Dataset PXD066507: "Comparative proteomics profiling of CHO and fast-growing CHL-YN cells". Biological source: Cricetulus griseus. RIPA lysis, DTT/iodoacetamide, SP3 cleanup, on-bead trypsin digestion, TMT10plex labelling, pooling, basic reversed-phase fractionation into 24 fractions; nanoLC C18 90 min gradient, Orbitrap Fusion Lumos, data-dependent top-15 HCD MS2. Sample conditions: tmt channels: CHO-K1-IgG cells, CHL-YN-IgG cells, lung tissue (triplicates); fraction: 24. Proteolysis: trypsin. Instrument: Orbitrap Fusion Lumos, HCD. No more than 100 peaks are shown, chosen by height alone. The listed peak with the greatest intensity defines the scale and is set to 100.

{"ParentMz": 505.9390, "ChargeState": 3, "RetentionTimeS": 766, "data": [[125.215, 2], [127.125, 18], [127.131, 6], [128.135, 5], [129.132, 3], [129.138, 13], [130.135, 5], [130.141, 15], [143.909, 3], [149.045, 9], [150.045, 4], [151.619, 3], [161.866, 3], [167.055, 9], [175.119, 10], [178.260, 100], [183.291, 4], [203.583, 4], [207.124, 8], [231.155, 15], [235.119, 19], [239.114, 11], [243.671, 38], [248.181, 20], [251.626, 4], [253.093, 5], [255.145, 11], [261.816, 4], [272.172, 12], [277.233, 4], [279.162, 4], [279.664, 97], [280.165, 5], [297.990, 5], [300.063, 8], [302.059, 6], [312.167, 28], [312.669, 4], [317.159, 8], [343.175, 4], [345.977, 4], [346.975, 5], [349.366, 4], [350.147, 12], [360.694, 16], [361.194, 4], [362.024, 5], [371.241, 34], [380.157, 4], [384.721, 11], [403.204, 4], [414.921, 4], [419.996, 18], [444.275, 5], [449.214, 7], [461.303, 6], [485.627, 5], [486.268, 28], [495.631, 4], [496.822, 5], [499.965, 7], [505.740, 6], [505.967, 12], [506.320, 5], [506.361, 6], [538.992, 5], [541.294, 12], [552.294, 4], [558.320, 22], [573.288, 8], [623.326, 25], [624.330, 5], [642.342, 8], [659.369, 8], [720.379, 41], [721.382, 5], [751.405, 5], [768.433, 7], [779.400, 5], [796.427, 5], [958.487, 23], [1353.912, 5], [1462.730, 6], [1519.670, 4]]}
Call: [+229.1629]-RGN[+0.9840]THPHDVPR (very likely, 85%)
Mods: a TMT 6/10/11-plex tag on the N-terminus and deamidation on N3
Chemical formula: C61[13C]4H103N22[15N]O19
Calculated mass: 1514.7905 Da
Error: +3.1 ppm
Explained intensity: 57%
Backbone bonds with an ion: 8 of 10
Peak identities: 127.125 tag reporter | 127.131 tag reporter | 128.135 tag reporter | 129.132 tag reporter | 129.138 tag reporter | 130.135 tag reporter | 130.141 tag reporter | 175.119 y1 | 207.124 int(HP-CO) | 235.119 int(HP) | 239.114 int(TH) | 253.093 int(HD) | 255.145 y2-NH3 | 272.172 y2 | 279.664 b3^2+ | 280.165 b3^2+ M+1 | 312.167 y5^2+ | 312.669 y5^2+ M+1 | 350.147 int(PHD) | 360.694 y6^2+ | 361.194 y6^2+ M+1 | 371.241 y3 | 449.214 int(PHDV) | 486.268 y4 | 541.294 b3-NH3 | 558.320 b3 | 573.288 b8^2+ | 623.326 y5 | 624.330 y5 M+1 | 642.342 b4-NH3 | 659.369 b4 | 720.379 y6 | 721.382 y6 M+1 | 768.433 a5 | 779.400 b5-NH3 | 796.427 b5 | 958.487 y8